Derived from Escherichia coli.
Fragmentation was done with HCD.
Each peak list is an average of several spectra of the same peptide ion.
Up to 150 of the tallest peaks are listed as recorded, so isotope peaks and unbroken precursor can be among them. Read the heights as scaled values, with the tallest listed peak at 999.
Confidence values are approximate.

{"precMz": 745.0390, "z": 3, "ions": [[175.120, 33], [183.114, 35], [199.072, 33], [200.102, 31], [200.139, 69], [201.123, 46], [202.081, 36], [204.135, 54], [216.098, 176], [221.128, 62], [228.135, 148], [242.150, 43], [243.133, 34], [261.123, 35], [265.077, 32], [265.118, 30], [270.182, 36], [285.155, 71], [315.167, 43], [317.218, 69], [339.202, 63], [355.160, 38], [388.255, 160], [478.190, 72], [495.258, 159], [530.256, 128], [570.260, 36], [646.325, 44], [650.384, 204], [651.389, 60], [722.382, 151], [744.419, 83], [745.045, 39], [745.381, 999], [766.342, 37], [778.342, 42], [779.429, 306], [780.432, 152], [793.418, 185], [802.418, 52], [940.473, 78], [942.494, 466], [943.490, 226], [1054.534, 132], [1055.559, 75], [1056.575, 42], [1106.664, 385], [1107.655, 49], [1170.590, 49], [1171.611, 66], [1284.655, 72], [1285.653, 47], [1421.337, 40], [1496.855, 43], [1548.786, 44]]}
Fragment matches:
317.218,y3 +GLK
388.255,y4 +A
650.384,y6 +YV
779.429,y7 +E
942.494,y8 +Y
1055.559,y9 +L
1170.590,y10 +D
1284.655,y11 +N
216.098,b2 +SQ
199.072,b2-NH3
570.260,b6-H2O
745.045,parent^3
228.135,int(VAG)
242.150,int(AGL)
478.190,int(TFND)
651.389,y6 13C
780.432,y7 13C
943.490,y8 13C
1056.575,y9 13C
1171.611,y10 13C
1285.653,y11 13C
Suggested sequence: SQSN[Deamidated]LGITFNDLYEYVAGLK
How sure: favoured, 65%
Next best: SQSNLGITFN[Deamidated]DLYEYVAGLK, outside chance, 30%
The fragments leave the site open.
From protein: Glutamate--cysteine ligase (gshA, P0A6W9)
Location: 245-264
Species: Escherichia coli